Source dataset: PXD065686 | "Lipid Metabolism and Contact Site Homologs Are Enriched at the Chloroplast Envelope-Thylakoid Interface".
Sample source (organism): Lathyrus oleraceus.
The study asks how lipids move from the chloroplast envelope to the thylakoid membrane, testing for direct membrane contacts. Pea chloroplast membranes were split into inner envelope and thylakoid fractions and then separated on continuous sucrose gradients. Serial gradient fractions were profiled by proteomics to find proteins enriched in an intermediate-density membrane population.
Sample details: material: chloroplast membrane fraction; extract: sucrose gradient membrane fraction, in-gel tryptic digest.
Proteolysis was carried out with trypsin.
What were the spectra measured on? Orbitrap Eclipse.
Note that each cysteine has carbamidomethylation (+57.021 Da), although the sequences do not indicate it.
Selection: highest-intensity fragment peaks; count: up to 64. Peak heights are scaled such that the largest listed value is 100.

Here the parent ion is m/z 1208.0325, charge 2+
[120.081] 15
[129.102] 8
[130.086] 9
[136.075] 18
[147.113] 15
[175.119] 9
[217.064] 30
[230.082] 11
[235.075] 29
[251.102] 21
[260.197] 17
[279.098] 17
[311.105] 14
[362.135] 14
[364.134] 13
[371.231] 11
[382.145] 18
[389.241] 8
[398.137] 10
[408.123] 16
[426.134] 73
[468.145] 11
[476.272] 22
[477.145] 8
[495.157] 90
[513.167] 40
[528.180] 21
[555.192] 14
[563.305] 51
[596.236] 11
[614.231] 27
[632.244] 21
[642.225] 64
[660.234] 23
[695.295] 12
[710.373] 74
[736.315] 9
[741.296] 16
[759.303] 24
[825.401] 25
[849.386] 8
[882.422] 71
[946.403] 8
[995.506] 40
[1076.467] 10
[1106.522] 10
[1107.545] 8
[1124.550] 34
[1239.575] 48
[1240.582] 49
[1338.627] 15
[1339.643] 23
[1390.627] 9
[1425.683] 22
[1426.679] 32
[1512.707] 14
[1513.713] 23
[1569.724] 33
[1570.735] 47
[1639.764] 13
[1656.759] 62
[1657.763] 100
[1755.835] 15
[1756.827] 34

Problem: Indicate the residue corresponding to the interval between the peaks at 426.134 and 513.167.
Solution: The residue mass of serine (S) is 87.032, which matches the gap of 87.033.

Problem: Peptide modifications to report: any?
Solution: Yes. What should be reported: oxidation on M3.

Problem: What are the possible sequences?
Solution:
#1 DYM[Oxidation]SFVSGSSVDELGDFSSELK	confident, 99%

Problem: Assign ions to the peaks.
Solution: 120.081 = immonium F; 129.102 = y1-H2O; 130.086 = y1-NH3; 136.075 = immonium Y; 147.113 = y1; 217.064 = int. M[Oxidation]S-H2O; 235.075 = int. M[Oxidation]S; 251.102 = a2; 260.197 = y2; 279.098 = b2; 311.105 = int. YM[Oxidation]; 362.135 = b3-CH4SO; 364.134 = int. M[Oxidation]SF-H2O; 371.231 = y3-H2O; 382.145 = int. M[Oxidation]SF; 389.241 = y3; 398.137 = a3; 408.123 = b3-H2O; 426.134 = b3; 476.272 = y4; 495.157 = b4-H2O; 513.167 = b4; 563.305 = y5; 596.236 = b5-CH4SO; 632.244 = a5; 642.225 = b5-H2O; 660.234 = b5; 710.373 = y6; 741.296 = b6-H2O; 759.303 = b6; 825.401 = y7; 882.422 = y8; 995.506 = y9; 1124.550 = y10; 1239.575 = y11; 1240.582 = y11 isotope; 1425.683 = y13; 1426.679 = y13 isotope; 1512.707 = y14; 1513.713 = y14 isotope; 1569.724 = y15; 1570.735 = y15 isotope; 1656.759 = y16; 1657.763 = y16 isotope; 1755.835 = y17

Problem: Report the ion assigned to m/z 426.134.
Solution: At m/z 426.134: b3, corresponding to the first 3 residues (DYM), charge 1+.

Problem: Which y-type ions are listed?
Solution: y1, y2, y3, y4, y5, y6, y7, y8, y9, y10, y11, y13, y14, y15, y16 and y17.